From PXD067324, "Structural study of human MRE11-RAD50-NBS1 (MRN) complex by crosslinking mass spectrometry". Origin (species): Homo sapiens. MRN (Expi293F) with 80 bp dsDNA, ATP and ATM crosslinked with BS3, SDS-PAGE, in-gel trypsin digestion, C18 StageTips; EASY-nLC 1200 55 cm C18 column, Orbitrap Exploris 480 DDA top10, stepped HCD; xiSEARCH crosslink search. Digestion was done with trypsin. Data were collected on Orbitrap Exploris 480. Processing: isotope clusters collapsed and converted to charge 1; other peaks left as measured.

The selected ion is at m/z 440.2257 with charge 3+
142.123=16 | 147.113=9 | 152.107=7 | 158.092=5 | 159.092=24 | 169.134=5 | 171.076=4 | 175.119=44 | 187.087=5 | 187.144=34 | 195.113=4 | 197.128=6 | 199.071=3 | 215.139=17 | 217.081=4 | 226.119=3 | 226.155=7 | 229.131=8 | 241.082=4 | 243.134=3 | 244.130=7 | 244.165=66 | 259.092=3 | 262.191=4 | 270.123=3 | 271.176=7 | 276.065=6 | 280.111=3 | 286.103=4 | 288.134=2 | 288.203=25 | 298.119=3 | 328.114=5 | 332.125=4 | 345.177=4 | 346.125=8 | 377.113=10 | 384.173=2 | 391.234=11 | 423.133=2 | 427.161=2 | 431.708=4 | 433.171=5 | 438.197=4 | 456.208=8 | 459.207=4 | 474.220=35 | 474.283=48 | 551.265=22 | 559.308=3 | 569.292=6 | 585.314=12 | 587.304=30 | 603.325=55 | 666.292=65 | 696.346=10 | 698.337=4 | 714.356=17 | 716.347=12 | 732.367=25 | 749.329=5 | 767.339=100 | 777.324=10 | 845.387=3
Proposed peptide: KN[Deamidated]TELEEWLR, probability 0.98
Elemental formula: C58H91N15O20; Precursor error: -0.9 ppm; Intensity explained: 50%; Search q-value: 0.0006; Source protein: Nibrin (NBN, O60934); Protein positions: 715-724; Measured neutral mass: 1317.655 Da; Order not shown by the fragments: K1-N2
Marked peaks: 158.092 [y(1)-NH3], 159.092 [immonium W], 175.119 [y(1)], 199.071 [internal N[Deamidated]T-H2O], 215.139 [internal EL-CO], 217.081 [internal N[Deamidated]T], 226.119 [b(2)-H2O], 229.131 [y(3)-NH3²⁺], 241.082 [internal EE-H2O], 243.134 [internal EL], 244.130 [b(2)], 259.092 [internal EE], 271.176 [y(2)-NH3], 288.203 [y(2)], 328.114 [internal N[Deamidated]TE-H2O], 345.177 [b(3)], 346.125 [internal N[Deamidated]TE], 456.208 [b(4)-H2O], 459.207 [internal N[Deamidated]TEL], 474.220 [b(4)], 474.283 [y(3)], 559.308 [a(5)], 569.292 [b(5)-H2O], 585.314 [y(4)-H2O], 587.304 [b(5)], 603.325 [y(4)], 698.337 [b(6)-H2O], 714.356 [y(5)-H2O], 716.347 [b(6)], 732.367 [y(5)], 845.387 [b(7)]